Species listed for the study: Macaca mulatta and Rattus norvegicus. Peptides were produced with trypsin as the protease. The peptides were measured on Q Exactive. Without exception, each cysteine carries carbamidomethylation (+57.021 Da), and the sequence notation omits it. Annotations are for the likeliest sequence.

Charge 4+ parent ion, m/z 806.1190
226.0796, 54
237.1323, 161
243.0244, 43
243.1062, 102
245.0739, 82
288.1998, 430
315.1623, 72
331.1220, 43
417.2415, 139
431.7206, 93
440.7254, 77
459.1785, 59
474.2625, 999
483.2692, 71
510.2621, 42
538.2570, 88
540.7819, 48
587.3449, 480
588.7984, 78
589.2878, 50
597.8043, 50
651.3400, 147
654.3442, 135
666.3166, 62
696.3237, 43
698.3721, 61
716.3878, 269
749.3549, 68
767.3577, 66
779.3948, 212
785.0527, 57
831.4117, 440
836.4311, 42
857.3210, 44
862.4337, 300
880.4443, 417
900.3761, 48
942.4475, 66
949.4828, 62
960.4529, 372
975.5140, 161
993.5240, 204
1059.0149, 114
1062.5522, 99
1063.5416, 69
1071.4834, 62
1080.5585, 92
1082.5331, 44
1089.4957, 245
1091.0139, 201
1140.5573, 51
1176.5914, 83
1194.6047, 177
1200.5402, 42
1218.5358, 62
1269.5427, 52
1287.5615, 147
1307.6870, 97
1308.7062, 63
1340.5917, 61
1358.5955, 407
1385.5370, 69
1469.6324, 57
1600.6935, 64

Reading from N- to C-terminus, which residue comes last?
R, arginine.

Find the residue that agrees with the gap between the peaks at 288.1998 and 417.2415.
The match is glutamate (E): gap 129.0417, residue mass 129.0426.

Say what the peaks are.
288.20 [y2] | 417.24 [y3] | 474.26 [y4] | 587.34 [y5] | 716.39 [y6] | 831.41 [y7] | 960.45 [y8] | 1089.50 [y9] | 1218.54 [y10] | 1385.54 [y11] | 538.26 [b5] | 651.34 [b6] | 779.39 [b7] | 880.44 [b8] | 440.73 [b8 2+] | 993.52 [b9] | 1080.56 [b10] | 540.78 [b10 2+] | 1194.60 [b11] | 597.80 [b11 2+] | 1307.69 [b12] | 654.34 [b12 2+] | 698.37 [y6-H2O] | 942.45 [y8-H2O] | 1071.48 [y9-H2O] | 1287.56 [y11-H3PO4] | 1358.60 [y12-H3PO4] | 1600.69 [y14-H3PO4] | 862.43 [b8-H2O] | 431.72 [b8-H2O 2+] | 975.51 [b9-H2O] | 1062.55 [b10-H2O] | 1176.59 [b11-H2O] | 588.80 [b11-H2O 2+] | 589.29 [b11-NH3 2+] | 510.26 [a5] | 243.11 [internal NQ] | 245.07 [internal ED] | 315.16 [internal ISN] | 331.12 [internal SEN] | 459.18 [internal SENQ]

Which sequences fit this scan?
IAESHLQTISNLSENQAS[Phospho]EEEDELGELR - firm